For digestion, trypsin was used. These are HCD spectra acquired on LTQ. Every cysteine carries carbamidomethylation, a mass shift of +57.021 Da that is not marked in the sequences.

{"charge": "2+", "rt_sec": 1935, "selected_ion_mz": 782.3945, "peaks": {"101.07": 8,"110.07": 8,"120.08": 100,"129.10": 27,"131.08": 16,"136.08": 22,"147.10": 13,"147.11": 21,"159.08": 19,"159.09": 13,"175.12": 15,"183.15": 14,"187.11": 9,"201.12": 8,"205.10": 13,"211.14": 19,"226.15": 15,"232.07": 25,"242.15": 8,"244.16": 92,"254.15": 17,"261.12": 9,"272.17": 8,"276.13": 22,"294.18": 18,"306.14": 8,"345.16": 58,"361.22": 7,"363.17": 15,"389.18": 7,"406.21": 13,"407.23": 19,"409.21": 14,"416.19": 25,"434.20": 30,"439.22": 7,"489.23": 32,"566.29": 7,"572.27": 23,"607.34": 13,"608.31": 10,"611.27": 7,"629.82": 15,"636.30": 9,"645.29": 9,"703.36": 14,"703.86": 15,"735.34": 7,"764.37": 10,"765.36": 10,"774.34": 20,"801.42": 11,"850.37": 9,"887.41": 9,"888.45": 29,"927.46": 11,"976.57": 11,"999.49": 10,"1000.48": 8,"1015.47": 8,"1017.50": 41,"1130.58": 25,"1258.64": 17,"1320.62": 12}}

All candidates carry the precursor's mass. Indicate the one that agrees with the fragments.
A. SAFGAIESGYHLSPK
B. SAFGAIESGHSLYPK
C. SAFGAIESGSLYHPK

Candidate B, SAFGAIESGHSLYPK. b and y ions with a match: 14 for A, 16 for B and 14 for C.

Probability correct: 99%
Matched peaks: 147.11 (y1), 244.16 (y2), 407.23 (y3), 607.34 (y5), 801.42 (y7), 888.45 (y8), 1017.50 (y9), 1130.58 (y10), 1258.64 (y12), 629.82 (y12 2+), 703.36 (y13 2+), 159.08 (b2), 306.14 (b3), 363.17 (b4), 434.20 (b5), 1320.62 (b13), 129.10 (y1-H2O), 226.15 (y2-H2O), 999.49 (y9-H2O), 1000.48 (y9-NH3), 345.16 (b4-H2O), 416.19 (b5-H2O), 131.08 (a2), 406.21 (a5), 201.12 (SL internal), 205.10 (FG internal), 242.15 (GAI internal), 261.12 (YP internal), 110.07 (immonium H), 120.08 (immonium F), 136.08 (immonium Y), 703.86 (y13 2+ isotope)